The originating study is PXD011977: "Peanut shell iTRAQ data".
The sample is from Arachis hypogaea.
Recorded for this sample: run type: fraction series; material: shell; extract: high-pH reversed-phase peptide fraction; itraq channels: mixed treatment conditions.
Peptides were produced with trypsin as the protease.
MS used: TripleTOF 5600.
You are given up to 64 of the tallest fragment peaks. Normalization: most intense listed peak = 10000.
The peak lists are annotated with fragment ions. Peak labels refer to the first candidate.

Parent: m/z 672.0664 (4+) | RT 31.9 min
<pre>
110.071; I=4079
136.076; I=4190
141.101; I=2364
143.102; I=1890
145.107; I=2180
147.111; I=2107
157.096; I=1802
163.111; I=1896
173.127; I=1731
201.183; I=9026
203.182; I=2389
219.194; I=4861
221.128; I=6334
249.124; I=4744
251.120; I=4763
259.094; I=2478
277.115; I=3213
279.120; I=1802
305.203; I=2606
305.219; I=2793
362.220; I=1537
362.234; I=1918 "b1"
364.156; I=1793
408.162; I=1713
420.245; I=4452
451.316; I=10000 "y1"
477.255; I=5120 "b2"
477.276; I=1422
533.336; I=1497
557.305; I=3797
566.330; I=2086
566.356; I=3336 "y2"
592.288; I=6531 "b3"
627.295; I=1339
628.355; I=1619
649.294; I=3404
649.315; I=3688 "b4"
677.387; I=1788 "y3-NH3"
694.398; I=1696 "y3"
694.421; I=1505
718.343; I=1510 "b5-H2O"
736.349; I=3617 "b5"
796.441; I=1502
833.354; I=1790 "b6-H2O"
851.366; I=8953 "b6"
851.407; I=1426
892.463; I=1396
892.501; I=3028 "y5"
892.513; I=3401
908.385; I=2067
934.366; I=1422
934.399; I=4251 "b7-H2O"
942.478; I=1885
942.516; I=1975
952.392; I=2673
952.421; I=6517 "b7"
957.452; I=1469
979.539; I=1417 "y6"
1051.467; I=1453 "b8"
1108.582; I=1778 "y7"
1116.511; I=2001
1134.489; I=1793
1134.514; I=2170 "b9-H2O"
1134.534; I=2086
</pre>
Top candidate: (+304.21)-GDDGSDTVTFMFESPTQDK(+304.21) - almost certain
Modified residues: an iTRAQ 8-plex tag on the N-terminus and an iTRAQ 8-plex tag on K19 | Molecular formula: C101[13C]14H177N27[15N]2O42S | Error: -13.8 ppm | Intensity explained: 37% | Cleavages seen: 14 of 18 | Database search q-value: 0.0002 | Precursor neutral mass: 2684.236 Da | Residues whose order the peaks leave open: T9-F12, P15-T16